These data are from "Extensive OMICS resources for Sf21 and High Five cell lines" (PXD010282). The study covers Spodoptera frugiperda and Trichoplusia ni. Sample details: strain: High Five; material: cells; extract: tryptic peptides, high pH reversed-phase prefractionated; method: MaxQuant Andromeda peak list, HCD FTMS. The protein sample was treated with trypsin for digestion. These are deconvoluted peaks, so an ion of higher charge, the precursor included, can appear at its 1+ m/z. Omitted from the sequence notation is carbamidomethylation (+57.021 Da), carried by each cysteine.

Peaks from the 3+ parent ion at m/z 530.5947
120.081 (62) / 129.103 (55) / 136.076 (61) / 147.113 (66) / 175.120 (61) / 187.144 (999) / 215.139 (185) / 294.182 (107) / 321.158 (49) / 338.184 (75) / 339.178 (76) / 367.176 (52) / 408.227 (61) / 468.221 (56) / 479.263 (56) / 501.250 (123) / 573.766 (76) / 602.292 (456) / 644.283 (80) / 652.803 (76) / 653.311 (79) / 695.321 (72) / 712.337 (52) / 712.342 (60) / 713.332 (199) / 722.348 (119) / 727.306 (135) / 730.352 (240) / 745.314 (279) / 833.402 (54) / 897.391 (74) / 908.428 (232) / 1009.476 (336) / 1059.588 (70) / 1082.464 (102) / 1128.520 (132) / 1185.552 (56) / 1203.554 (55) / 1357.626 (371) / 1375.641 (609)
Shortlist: {"TLATGHTWNEANFK": "very strong, 99%"}
Calculated monoisotopic mass: 1588.7634 Da
Share of listed intensity explained: 65%
Bond coverage: 11 of 13
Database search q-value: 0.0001
Residues the ladder does not order: T1-L2, N9-E10
Fragment matches:
| m/z | ion |
|---|---|
| 147.113 | y1+ +K |
| 294.182 | y2+ +F |
| 408.227 | y3+ +N |
| 479.263 | y4+ +A |
| 722.348 | y6+ +NE |
| 908.428 | y7+ +W |
| 1009.476 | y8+ +T |
| 573.766 | y9++ +H |
| 1203.554 | y10+ +G |
| 652.803 | y11++ +T |
| 1375.641 | y12+ +A |
| 215.139 | b2+ +TL |
| 129.103 | y1-H2O+ |
| 1128.520 | y9-H2O+ |
| 1185.552 | y10-H2O+ |
| 1357.626 | y12-H2O+ |
| 713.332 | b13-H2O++ |
| 187.144 | a2+ |
| 367.176 | int(ATGH) |
| 120.081 | immonium F |
| 653.311 | y11++ iso1 |